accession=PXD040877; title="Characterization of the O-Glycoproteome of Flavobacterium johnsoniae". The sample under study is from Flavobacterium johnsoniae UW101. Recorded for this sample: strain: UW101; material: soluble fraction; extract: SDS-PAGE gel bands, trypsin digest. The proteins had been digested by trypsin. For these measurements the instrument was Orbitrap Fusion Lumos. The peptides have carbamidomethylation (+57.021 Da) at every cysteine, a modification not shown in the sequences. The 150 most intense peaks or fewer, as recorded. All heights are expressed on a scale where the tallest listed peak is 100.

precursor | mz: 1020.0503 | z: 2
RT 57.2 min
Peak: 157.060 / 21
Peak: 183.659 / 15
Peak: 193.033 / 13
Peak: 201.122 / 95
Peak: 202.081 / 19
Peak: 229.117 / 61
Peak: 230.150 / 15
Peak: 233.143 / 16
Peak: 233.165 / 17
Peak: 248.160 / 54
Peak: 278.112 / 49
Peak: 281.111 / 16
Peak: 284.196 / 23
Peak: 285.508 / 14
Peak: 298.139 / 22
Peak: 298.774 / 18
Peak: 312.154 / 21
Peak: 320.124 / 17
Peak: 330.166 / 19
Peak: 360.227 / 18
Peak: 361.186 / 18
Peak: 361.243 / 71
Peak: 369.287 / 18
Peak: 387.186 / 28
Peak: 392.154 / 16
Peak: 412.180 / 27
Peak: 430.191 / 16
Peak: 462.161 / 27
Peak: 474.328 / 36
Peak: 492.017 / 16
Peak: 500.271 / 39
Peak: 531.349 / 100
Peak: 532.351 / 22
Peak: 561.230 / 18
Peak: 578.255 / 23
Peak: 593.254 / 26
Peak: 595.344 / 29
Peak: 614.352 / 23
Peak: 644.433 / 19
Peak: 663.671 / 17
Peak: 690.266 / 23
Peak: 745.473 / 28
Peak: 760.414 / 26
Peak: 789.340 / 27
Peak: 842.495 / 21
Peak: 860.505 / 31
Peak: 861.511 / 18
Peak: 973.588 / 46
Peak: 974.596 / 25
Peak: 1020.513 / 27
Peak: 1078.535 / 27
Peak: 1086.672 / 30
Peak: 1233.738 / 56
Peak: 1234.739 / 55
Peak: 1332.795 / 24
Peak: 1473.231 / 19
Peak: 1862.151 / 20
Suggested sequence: DLSNYNVFIIDTIGILTK
Chance of being right: 0.99
Mods: none
Molecular formula: C94H151N21O29
Bond coverage: 13 of 17
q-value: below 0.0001
Taxon: Flavobacterium johnsoniae
Precursor neutral mass: 2038.086 Da
Residues the ladder does not order: D1-L2, S3-N4, N6-V7, T17-K18
Assigned peaks: 531.349 y5, 201.122 a2, 361.243 y3, 229.117 b2, 1233.738 y11, 1234.739 y11 13C, 248.160 y2, 278.112 int NY, 973.588 y9, 474.328 y4, 860.505 y8, 1086.672 y10, 745.473 y7, 387.186 int DTIG, 412.180 b4-H2O, 789.340 b7-NH3, 593.254 b5, 974.596 y9 13C, 284.196 int IGI, 690.266 b6-NH3, 298.139 b3-H2O, 532.351 y5 13C, 312.154 int IDT-H2O, 842.495 y8-H2O, 330.166 int IDT, 202.081 int SN, 644.433 y6, 861.511 y8 13C, 361.186 int NVF, 360.227 int VFI, 430.191 b4, 392.154 int NYN, 230.150 y2-H2O